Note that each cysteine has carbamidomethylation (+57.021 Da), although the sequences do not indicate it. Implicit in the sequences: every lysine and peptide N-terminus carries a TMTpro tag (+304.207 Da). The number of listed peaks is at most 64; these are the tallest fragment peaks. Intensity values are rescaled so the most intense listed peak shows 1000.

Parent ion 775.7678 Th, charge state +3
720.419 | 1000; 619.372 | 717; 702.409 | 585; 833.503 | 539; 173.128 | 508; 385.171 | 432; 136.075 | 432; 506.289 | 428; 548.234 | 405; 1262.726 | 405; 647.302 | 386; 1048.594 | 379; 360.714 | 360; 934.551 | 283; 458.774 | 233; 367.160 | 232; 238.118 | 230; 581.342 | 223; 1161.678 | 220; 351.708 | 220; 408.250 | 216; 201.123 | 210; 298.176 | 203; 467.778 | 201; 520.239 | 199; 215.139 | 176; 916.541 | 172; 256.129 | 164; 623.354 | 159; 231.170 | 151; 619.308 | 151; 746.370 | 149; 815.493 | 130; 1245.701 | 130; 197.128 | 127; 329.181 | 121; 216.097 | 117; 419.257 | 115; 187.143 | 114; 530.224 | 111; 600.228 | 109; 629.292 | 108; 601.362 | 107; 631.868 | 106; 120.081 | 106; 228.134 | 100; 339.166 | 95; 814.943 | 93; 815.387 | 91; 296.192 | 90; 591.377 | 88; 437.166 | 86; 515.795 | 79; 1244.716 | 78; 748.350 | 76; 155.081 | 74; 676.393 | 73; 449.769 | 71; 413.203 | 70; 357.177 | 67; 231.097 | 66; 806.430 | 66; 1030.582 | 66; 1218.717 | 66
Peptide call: NSITLTNLTPGTEYVVSIV [0.99]
Modified residues: only the fixed ones
Precursor error: +0.7 ppm
Backbone bonds with an ion: 10 of 18
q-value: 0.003
Protein match: Fibronectin (FN1, P02751)
Protein's organism: Homo sapiens
Measured neutral mass: 2324.282 Da
Order not shown by the fragments: P10-S17, I18-V19
Peak annotations: immonium Y (136.075), int(PG) (155.081), int(SI-CO) (173.128), int(IT-CO) (187.143), int(IT-H2O) (197.128), int(SI) (201.123), int(IT) (215.139), int(TN) (216.097), int(NL) (228.134), int(TE) (231.097), y2 (231.170), int(TPG-H2O) (238.118), int(TPG) (256.129), int(LTN) (329.181), int(TPGT) (357.177), int(PGTE) (385.171), b1 (419.257), b2 (506.289), int(PGTEY) (548.234), a3 (591.377), b3-H2O (601.362), b3 (619.372), int(PGTEYV) (647.302), b4-H2O (702.409), b4 (720.419), b5-H2O (815.493), b5 (833.503), b6-H2O (916.541), b6 (934.551), b7-H2O (1030.582), b7 (1048.594), b8 (1161.678), b9-H2O (1244.716), b9-NH3 (1245.701), b9 (1262.726)

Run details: Biological source: Homo sapiens. Peptides were produced with trypsin as the protease. The fragmentation method was HCD, and the measurements were made on Orbitrap Exploris 480.